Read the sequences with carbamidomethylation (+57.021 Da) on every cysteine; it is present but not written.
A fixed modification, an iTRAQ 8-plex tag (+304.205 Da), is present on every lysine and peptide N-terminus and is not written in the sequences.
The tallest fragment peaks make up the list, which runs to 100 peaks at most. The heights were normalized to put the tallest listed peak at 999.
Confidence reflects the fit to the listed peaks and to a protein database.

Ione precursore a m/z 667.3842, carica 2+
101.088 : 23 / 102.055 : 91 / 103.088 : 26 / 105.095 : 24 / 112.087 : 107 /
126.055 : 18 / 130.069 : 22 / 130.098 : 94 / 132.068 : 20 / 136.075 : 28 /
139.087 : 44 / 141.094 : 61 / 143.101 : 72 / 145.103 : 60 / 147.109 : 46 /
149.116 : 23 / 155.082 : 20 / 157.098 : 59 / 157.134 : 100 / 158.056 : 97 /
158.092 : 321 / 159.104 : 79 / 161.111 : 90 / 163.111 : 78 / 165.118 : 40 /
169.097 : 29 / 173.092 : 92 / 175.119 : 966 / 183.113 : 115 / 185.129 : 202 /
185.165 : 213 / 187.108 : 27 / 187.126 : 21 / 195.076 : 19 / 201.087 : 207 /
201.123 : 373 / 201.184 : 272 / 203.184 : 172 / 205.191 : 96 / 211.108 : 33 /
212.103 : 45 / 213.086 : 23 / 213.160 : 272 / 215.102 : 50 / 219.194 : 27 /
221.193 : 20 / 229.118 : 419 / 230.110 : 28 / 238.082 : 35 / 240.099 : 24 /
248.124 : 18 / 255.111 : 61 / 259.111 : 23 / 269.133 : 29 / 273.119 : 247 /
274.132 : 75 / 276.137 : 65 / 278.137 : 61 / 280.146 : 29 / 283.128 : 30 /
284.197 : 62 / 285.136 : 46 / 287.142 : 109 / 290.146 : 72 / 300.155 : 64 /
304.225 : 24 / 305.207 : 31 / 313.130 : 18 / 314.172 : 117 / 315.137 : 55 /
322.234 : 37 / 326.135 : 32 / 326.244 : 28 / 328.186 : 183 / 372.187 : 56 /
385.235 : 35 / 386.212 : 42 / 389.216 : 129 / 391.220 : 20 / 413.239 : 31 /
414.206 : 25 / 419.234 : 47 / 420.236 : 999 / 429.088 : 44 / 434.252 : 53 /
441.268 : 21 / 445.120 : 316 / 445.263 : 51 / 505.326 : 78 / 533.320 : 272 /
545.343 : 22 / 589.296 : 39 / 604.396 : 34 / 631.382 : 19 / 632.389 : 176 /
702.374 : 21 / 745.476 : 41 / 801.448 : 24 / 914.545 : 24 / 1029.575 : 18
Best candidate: DIVLAEVDR
How sure: firm
Close rivals: none found
Molecular formula: C51[13C]7H100N15[15N]O19 | Calculated monoisotopic mass: 1332.7556 Da | Bonds covered: 7 of 8 | Observed mass: 1332.754 Da | Order not shown by the fragments: A5-E6
Assigned peaks:
mz,ion
102.055,imm E
112.087,imm R-NH3
158.092,y(1)-NH3
175.119,y(1)
273.119,y(2)-NH3
284.197,internal-VLA
290.146,y(2)
300.155,internal-AEV
305.207,tag ion
314.172,internal-LAE
326.244,internal-IVL
372.187,y(3)-NH3
389.216,y(3)
413.239,internal-VLAE
420.236,b(1)
505.326,a(2)
533.320,b(2)
589.296,y(5)
604.396,a(3)
632.389,b(3)
702.374,y(6)
745.476,b(4)
801.448,y(7)
914.545,y(8)

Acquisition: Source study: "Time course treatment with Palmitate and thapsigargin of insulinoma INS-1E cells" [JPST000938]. Sample from Rattus rattus. Conditions of this sample: material: INS-1E insulinoma cells; strain: INS-1E. Proteolysis was carried out with trypsin. Which instrument and fragmentation? LTQ Orbitrap Velos and HCD.